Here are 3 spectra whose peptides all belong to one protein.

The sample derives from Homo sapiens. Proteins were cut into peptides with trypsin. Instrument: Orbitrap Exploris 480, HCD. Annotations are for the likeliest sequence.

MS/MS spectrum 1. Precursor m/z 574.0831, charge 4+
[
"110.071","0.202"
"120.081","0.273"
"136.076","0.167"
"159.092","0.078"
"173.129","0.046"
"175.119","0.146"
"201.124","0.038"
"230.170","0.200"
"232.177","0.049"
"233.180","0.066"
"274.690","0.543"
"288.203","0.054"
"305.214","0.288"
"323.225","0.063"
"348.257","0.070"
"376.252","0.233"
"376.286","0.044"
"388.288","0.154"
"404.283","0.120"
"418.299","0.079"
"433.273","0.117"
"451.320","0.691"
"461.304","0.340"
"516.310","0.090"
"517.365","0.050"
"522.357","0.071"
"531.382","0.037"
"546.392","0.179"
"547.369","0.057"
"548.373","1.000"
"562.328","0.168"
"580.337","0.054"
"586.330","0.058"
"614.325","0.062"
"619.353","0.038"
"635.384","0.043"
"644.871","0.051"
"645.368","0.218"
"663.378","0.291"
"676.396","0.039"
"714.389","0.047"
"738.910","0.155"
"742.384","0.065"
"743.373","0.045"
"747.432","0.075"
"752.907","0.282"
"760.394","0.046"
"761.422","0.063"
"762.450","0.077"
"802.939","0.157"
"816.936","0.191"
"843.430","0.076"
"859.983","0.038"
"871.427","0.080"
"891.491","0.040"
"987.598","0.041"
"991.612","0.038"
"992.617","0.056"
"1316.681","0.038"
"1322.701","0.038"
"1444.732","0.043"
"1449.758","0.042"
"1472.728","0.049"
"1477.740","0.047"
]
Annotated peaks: y1+ 451.320 | y2+ 548.373 | y2++ 274.690 | b1+ 376.252 | b2+ 562.328 | b3+ 663.378 | b4+ 762.450 | b5+ 891.491 | b8++ 644.871 | b10++ 752.907 | b11++ 816.936 | b3-H2O+ 645.368 | a1+ 348.257 | a3+ 635.384 | internal TV-CO 173.129 | internal TV 201.124 | imm(W) 159.092 | whole tag 305.214
Putative peptide: [TMTpro]-AWTVEQLRSEQLPK[TMTpro] (firm)

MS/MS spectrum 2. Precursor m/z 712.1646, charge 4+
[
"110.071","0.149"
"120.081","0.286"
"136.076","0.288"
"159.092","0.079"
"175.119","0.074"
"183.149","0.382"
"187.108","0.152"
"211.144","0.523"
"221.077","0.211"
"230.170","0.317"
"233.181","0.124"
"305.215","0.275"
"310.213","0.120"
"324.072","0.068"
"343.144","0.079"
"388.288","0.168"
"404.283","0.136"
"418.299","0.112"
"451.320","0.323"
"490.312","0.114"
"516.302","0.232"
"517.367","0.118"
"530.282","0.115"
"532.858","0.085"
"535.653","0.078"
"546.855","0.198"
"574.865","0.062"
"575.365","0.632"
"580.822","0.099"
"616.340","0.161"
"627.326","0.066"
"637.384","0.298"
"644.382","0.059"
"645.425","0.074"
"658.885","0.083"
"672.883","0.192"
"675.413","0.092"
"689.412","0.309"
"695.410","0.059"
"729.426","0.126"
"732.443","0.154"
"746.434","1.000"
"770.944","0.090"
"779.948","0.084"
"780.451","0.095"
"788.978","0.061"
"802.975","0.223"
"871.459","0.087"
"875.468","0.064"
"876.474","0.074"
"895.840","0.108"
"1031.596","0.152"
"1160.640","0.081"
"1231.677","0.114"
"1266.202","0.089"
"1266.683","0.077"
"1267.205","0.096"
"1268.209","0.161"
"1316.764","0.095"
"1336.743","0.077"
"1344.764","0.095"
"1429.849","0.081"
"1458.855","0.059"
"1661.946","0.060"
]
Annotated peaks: y1+ 451.320 | y3+ 637.384 | y6++ 644.382 | b1+ 404.283 | b2+ 517.367 | b6+ 1031.596 | b6++ 516.302 | b7+ 1160.640 | b7++ 580.822 | b8+ 1231.677 | b8++ 616.340 | b9+ 1344.764 | b9++ 672.883 | b10++ 729.426 | b11++ 779.948 | b11-H2O++ 770.944 | a9+ 1316.764 | imm(W) 159.092 | whole tag 305.215 | b11++ iso1 780.451
Putative peptide: [TMTpro]-VIRGWDEALLTMSK[TMTpro]GEK[TMTpro] (firm)

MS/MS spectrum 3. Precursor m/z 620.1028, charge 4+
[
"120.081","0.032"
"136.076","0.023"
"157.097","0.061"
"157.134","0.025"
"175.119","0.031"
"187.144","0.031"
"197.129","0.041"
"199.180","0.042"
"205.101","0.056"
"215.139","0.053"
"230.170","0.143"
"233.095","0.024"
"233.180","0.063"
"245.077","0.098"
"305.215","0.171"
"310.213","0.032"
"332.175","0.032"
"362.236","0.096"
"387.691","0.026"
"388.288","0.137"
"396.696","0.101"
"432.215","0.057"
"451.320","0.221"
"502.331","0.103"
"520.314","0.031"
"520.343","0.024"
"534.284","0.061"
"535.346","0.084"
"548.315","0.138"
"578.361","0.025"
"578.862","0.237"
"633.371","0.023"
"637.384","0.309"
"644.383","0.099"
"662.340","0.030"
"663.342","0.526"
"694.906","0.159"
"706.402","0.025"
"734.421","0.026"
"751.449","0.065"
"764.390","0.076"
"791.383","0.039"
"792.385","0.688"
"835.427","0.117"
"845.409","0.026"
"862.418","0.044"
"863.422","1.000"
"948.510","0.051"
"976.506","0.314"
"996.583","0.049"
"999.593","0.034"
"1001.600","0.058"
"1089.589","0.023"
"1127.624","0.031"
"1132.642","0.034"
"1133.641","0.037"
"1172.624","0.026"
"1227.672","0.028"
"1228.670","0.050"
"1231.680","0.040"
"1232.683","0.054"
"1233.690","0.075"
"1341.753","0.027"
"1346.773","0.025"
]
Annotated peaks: y1+ 451.320 | y3+ 637.384 | y4++ 535.346 | y5++ 578.862 | y6++ 644.383 | y7++ 694.906 | y8++ 751.449 | b1+ 362.236 | b2+ 548.315 | b3+ 663.342 | b4+ 792.385 | b5+ 863.422 | b6+ 976.506 | b7+ 1089.589 | b5-H2O+ 845.409 | b8-H2O+ 1172.624 | a4+ 764.390 | a5+ 835.427 | a6+ 948.510 | internal LT-CO 187.144 | internal LT-H2O 197.129 | internal TM-CO 205.101 | internal LT 215.139 | internal TM 233.095 | internal DE 245.077 | internal SK[TMTpro]-H2O 502.331 | internal SK[TMTpro] 520.343 | internal SK[TMTpro]GE 706.402 | whole tag 305.215
Putative peptide: [TMTpro]-GWDEALLTMSK[TMTpro]GEK[TMTpro] (firm)

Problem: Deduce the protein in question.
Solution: Peptidyl-prolyl cis-trans isomerase FKBP3 (FKBP3, Q00688).

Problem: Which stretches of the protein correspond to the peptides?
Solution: AWTVEQLRSEQLPK (9-22), VIRGWDEALLTMSKGEK (171-187), GWDEALLTMSKGEK (174-187).

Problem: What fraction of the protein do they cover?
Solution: Covered residues: 31/224 (14%).